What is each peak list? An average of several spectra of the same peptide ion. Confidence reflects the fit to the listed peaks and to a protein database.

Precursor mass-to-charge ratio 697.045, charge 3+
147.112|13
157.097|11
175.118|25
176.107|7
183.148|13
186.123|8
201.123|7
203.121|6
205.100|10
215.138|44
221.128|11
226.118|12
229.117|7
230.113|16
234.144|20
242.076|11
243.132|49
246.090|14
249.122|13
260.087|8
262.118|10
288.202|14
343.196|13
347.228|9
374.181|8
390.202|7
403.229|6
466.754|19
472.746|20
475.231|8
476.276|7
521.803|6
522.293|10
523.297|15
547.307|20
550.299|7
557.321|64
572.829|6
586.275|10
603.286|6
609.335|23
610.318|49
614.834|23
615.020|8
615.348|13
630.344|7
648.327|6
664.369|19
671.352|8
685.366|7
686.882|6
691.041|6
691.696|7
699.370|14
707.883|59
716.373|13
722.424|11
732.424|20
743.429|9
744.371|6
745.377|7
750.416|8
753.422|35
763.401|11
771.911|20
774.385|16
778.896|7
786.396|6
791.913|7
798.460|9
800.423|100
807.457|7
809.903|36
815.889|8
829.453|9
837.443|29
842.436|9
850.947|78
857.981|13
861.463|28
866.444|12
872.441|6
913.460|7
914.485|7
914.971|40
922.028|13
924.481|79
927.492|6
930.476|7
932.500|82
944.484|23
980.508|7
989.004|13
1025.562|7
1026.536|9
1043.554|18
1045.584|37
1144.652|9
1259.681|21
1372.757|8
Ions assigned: 147.112: y1; 234.144: y2; 347.228: y3; 547.307: y5; 615.348: y16+++; 246.090: b2; 374.181: b3; 475.231: b4; 603.286: b5; 716.373: b6; 829.453: b7; 944.484: b8; 472.746: b8++; 1043.554: b9; 771.911: b13++; 229.117: b4-H2O++; 763.401: b13-NH3++; 691.041: precursor-H2O+++
Possible peptides: {"MNKTQLIDVIAEK(+58.01)AELSK": "firm, 99%"}
Monoisotopic mass: 2088.1137 Da
Matched intensity: 14%
Protein match: DNA-binding protein HU-alpha (hupA, P0ACF0)
Protein positions: 1-18

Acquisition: Material from Escherichia coli was analysed. MS/MS fragmentation: HCD.